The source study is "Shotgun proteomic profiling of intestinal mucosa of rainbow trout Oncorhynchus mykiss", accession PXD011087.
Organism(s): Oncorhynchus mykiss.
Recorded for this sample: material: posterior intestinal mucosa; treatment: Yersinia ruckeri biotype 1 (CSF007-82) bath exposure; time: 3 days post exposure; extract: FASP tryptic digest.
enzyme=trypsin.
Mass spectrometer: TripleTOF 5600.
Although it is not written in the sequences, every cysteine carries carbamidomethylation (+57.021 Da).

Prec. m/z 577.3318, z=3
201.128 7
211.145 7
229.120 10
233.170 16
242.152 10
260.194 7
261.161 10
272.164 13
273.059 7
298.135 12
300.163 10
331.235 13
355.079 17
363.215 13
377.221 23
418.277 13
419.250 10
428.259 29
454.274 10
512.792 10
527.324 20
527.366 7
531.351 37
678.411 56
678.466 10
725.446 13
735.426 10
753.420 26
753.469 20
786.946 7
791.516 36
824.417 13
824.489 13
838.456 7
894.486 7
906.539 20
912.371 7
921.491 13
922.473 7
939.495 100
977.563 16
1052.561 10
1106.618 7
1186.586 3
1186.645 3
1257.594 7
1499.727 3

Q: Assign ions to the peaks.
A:
  260.194 y2 +LK
  331.235 y3 +A
  531.351 y5 +IS
  678.411 y6 +F
  791.516 y7 +L
  906.539 y8 +D
  977.563 y9 +A
  1106.618 y10 +E
  272.164 b3 +TGL
  428.259 b4 +R
  527.324 b5 +V
  753.420 b7 +PE
  377.221 b7 2+
  939.495 b9 +AD
  1052.561 b10 +L
  1186.645 y11-NH3
  735.426 b7-H2O
  921.491 b9-H2O
  922.473 b9-NH3
  229.120 int. DL
  261.161 int. LF

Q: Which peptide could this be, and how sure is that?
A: TGLRVPEADLFISALK 99%

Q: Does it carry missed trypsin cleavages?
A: Yes, 1: after R4.

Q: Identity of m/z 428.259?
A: m/z 428.259 represents b4, namely the first 4 residues (TGLR), charge 1+.